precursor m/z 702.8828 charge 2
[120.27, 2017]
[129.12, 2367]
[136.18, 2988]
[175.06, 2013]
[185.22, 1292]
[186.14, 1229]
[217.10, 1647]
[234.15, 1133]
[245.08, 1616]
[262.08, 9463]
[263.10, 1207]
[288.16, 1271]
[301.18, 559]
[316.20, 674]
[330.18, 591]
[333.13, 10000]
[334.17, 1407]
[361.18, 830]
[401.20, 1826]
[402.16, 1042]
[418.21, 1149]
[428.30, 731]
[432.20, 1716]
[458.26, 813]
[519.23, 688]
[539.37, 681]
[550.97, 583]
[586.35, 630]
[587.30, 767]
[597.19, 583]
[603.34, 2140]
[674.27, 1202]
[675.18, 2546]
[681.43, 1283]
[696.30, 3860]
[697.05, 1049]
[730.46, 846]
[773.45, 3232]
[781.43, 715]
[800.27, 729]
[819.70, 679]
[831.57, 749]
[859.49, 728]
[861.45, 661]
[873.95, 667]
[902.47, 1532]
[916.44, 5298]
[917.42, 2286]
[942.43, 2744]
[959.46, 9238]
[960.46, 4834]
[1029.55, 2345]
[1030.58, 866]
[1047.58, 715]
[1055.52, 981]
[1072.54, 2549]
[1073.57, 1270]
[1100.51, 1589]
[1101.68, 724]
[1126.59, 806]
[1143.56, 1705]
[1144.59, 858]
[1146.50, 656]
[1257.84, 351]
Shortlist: unidentified

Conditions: Peptides were generated by digestion with trypsin. The instrument in this experiment was Orbitrap Fusion; ions were fragmented by HCD. Fragment tolerance: 0.5 m/z.